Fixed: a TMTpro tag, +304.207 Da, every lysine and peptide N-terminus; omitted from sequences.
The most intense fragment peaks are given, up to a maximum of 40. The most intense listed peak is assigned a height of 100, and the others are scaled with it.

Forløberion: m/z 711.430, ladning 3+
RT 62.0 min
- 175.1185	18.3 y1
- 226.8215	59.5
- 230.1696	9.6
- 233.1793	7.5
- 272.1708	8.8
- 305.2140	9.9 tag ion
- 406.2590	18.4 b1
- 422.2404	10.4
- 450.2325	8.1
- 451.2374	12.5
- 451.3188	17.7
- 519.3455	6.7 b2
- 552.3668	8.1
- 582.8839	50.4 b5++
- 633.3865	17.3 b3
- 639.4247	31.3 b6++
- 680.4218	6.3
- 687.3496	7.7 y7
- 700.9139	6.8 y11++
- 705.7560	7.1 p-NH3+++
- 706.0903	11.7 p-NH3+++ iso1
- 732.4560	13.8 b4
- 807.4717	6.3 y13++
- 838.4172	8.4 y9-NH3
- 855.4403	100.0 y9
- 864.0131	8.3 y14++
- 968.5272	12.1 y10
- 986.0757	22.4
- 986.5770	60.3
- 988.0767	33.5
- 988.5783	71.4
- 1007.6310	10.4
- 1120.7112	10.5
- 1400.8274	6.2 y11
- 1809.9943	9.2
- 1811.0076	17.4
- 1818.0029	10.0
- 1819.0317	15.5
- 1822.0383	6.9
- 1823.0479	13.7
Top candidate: TLNVKIPAGVGNGQR
Match confidence: secure
Chemical formula: C81[13C]14H164N24[15N]4O26 | Calculated monoisotopic mass: 2131.2723 Da | Explained intensity: 44% | Bond coverage: 8 of 14 | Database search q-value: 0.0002 | Observed mass: 2131.268 Da | Residues the ladder does not order: P7-A8, G9-Q14

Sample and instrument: The enzyme used for digestion was trypsin. Data were collected on Orbitrap Fusion Lumos.